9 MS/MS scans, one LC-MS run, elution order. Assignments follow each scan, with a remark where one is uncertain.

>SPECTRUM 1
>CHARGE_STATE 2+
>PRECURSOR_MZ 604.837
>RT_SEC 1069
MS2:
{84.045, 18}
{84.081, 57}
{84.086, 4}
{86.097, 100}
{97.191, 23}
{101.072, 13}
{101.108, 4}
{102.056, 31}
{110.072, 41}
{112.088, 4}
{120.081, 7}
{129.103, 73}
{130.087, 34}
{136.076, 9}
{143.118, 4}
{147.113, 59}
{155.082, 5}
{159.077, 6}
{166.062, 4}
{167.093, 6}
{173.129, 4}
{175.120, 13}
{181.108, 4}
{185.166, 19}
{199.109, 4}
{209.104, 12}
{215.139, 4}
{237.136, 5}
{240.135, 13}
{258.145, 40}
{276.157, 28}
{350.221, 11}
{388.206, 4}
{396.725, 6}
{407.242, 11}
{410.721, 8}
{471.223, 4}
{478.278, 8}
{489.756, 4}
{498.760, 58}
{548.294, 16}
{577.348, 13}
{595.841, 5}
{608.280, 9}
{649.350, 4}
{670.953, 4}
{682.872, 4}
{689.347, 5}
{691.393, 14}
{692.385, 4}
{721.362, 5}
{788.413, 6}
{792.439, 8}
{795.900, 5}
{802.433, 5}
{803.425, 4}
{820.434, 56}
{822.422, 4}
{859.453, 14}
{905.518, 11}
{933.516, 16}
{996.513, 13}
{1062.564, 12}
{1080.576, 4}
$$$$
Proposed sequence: LVH(+57.02)AVNEIEK
ID confidence: 65%
Fragment annotation: 86.097 imm. L/I; 129.103 y1-H2O; 147.113 y1; 498.760 y8²⁺; 84.081 imm. K-NH3; 820.434 b7; 110.072 imm. H; 258.145 y2-H2O; 130.087 y1-NH3; 102.056 imm. E; 276.157 y2; 185.166 a2; 84.045 imm. E-H2O; 548.294 y9²⁺; 933.516 b8; 691.393 b6; 577.348 b5; 996.513 y8; 1062.564 b9; 407.242 b3; 905.518 a8; 410.721 b7²⁺; 478.278 b4; 792.439 a7; 802.433 y7; 101.108 imm. K; 489.756 y8-H2O²⁺

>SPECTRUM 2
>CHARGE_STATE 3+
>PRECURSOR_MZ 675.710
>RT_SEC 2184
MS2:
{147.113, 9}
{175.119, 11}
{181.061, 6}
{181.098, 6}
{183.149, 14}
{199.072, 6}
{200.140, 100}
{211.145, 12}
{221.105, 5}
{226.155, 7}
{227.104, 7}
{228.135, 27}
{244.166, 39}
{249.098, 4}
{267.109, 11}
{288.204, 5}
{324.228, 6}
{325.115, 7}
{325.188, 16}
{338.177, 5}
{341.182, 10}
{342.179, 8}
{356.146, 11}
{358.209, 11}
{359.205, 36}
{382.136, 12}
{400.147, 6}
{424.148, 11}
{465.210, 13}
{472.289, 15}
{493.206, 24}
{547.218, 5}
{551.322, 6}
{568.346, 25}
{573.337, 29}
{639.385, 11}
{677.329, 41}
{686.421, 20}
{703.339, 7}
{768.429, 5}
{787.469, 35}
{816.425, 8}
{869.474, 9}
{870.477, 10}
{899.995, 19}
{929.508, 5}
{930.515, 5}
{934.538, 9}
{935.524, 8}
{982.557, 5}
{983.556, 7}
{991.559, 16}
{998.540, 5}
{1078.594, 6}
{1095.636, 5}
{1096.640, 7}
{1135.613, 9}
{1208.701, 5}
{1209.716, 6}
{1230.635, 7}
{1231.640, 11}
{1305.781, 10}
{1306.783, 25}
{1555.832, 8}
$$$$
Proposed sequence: (+57.02)-VAPEEHPILLTEAPLNPK
ID confidence: 75%
Fragment annotation: 200.140 a2; 244.166 y2; 228.135 b2; 568.346 y5; 493.206 PEEH internal; 325.188 b3; 356.146 PEE internal; 358.209 y3; 639.385 y6; 341.182 y3-NH3; 1305.781 y12; 870.477 y8 M+1; 869.474 y8; 147.113 y1; 703.339 PEEHPI internal; 226.155 y2-H2O; 551.322 y5-NH3; 324.228 PIL internal; 768.429 y7; 982.557 y9; 1095.636 y10

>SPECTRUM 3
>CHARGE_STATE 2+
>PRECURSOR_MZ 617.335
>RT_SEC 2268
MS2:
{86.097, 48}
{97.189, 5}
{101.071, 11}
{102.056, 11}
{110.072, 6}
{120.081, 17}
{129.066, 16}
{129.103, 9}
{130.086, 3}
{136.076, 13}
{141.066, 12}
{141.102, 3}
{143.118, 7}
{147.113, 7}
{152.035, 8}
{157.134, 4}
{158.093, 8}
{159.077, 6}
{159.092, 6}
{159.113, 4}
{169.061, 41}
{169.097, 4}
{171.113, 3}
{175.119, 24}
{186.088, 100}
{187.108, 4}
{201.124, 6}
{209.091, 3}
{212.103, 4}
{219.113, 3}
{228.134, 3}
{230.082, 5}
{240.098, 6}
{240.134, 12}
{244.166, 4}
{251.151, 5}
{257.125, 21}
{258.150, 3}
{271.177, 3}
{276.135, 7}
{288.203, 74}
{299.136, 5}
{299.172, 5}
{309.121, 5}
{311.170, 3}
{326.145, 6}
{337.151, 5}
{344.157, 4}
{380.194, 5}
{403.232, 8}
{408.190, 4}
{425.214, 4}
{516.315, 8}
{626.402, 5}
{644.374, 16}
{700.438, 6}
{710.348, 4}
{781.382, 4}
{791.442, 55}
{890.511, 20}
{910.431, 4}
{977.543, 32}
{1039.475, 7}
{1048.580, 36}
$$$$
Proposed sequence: unassigned

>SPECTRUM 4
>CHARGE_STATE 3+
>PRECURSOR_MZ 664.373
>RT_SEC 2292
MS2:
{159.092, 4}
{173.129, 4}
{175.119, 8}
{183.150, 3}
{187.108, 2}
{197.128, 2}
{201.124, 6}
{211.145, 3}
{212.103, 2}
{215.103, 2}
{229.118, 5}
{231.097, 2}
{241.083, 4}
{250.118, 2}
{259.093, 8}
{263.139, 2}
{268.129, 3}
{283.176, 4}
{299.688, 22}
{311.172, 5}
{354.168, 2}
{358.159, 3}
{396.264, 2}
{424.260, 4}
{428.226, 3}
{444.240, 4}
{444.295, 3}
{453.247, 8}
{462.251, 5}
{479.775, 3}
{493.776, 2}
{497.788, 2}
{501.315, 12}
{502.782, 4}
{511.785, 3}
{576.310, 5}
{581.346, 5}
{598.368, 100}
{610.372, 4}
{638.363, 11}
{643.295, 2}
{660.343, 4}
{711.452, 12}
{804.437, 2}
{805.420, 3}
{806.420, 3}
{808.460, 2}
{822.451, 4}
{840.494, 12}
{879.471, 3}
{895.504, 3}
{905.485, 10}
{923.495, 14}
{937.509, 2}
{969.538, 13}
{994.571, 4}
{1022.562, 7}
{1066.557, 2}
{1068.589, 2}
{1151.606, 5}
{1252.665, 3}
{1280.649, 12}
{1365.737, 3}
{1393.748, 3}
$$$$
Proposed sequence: no peptide assigned

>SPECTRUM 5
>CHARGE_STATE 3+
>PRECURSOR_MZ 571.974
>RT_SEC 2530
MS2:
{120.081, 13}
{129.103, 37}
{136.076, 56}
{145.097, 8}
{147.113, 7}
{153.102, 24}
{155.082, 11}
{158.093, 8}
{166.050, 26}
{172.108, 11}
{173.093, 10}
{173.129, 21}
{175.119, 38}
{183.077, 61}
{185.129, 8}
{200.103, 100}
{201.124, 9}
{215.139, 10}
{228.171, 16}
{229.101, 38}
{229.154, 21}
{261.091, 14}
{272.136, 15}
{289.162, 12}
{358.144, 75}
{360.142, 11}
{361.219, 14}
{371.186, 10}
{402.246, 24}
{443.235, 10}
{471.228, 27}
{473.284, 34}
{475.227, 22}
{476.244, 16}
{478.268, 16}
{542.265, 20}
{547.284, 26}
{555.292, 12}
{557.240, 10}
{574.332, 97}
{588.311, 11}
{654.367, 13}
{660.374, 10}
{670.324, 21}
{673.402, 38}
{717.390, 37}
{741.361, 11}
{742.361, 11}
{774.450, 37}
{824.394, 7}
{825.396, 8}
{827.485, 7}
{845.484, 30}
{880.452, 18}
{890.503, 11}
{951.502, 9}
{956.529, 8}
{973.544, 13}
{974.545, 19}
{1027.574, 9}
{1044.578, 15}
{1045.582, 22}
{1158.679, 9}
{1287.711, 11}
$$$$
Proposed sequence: (+57.02)-AAPMEIAQATVTALNR
ID confidence: 60%
Fragment annotation: 200.103 b2; 574.332 y5; 358.144 PME internal; 175.119 y1; 673.402 y6; 774.450 y7; 473.284 y4; 845.484 y8; 471.228 PMEI internal; 402.246 y3; 670.324 b6; 542.265 PMEIA internal; 478.268 y9-H2O²⁺; 272.136 y2-NH3; 1044.578 y10; 973.544 y9; 289.162 y2; 172.108 a2; 741.361 b7; 557.240 b5; 158.093 y1-NH3

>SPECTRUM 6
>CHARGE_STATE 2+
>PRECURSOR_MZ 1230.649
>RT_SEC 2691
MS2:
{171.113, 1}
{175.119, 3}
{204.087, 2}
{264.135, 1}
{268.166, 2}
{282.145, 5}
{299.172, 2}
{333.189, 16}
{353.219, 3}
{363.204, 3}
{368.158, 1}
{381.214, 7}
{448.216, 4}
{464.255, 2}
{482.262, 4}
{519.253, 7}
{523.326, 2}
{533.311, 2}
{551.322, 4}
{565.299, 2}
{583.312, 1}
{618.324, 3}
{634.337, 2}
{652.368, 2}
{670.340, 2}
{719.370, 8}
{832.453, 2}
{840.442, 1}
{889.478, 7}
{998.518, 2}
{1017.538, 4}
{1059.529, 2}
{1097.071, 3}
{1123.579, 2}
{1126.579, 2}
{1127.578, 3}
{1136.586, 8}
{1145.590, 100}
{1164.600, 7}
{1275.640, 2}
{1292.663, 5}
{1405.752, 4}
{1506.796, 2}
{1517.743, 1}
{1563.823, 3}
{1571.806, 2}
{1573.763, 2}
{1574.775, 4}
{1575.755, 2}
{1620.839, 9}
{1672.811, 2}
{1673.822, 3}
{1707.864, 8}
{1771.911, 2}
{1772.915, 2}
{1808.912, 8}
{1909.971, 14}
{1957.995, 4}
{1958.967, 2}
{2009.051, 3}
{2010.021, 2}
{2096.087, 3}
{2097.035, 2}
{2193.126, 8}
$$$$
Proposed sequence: GLPPSVTTSGGVLQFQGITVADTGR as its M+2 isotope
ID confidence: 99%
Theoretical neutral mass: 2457.2864 Da
Backbone bonds with an ion: 17 of 24
Order not fixed by the main ion series: G1-L2, P4-V6, T8-S9, G10-V12, T23-G24
Fragment annotation: 333.189 y3; 719.370 y7; 381.214 PPSV internal; 1164.600 y11; 519.253 y5; 889.478 y9; 1292.663 y12; 282.145 PPS internal; 1017.538 y10; 482.262 PPSVT internal; 1405.752 y13; 448.216 y4; 551.322 b6; 618.324 y6; 175.119 y1; 523.326 a6; 652.368 b7; 268.166 b3; 533.311 b6-H2O; 832.453 y8; 299.172 QGI internal; 1275.640 y12-NH3; 583.312 PPSVTT internal; 171.113 b2; 264.135 PPS-H2O internal; 840.442 b9

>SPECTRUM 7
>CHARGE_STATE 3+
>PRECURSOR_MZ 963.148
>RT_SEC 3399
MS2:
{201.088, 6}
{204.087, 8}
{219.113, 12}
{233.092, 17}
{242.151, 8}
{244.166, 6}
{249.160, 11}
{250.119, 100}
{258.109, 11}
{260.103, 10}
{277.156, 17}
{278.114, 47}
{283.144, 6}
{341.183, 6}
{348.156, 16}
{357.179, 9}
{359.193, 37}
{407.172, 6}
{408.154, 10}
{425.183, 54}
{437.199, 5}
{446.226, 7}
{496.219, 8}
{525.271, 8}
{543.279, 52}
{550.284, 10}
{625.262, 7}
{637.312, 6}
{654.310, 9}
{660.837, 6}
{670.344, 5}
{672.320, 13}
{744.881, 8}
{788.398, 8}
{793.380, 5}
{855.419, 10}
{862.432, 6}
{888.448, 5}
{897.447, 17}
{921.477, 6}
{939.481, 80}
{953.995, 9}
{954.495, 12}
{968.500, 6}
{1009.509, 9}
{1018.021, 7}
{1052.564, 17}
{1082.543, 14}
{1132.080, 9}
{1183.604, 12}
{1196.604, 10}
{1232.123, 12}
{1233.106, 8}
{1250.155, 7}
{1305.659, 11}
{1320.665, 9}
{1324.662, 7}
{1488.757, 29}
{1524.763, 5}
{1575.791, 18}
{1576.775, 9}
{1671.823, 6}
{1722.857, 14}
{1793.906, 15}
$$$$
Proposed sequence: not identified

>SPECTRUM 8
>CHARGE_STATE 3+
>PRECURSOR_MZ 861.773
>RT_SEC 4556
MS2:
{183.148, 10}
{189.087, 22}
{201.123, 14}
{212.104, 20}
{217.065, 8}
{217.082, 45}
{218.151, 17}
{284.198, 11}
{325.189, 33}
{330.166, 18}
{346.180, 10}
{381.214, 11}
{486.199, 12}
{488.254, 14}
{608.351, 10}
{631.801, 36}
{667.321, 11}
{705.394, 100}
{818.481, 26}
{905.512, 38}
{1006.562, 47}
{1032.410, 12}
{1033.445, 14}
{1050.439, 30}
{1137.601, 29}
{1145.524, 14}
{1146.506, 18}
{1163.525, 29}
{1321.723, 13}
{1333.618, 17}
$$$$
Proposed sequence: SELSGNFED(+14.02)GIVALMTSLPNLYAK
ID confidence: 50%
Runners-up: SELSGNFE(+14.02)DGIVALMTSLPNLYAK (prob. 35%)
Too few site-determining ions to place the modification firmly.
Fragment annotation (first sequence): 705.394 y6; 1006.562 y9; 217.082 b2; 905.512 y8; 325.189 LPN internal; 1050.439 b10; 1137.601 y10; 1163.525 b11; 818.481 y7; 189.087 a2; 212.104 PN internal; 1146.506 b11-NH3; 330.166 b3; 1333.618 b13; 218.151 y2; 1145.524 b11-H2O; 488.254 PNLY internal; 201.123 y2-NH3; 1321.723 y12; 381.214 y3; 284.198 IVA internal; 346.180 LMT internal

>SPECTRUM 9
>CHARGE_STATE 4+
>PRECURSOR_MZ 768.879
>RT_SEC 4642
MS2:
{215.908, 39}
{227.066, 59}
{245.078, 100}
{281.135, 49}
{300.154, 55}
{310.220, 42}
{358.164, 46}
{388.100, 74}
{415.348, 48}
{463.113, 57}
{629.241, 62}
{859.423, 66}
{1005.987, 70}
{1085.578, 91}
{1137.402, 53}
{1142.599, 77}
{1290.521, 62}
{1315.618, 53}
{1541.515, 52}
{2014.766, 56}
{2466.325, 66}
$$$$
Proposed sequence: EDLVDMFIVHTMEEIQGLIDAH(+57.02)GQFK
ID confidence: 35%
Fragment annotation: 245.078 b2; 1085.578 y9; 1142.599 y10; 1005.987 y17²⁺; 859.423 y7; 227.066 b2-H2O; 300.154 IDA internal; 358.164 b3

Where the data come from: The protein sample was treated with trypsin for digestion. The mass spectrometer was Q Exactive HF.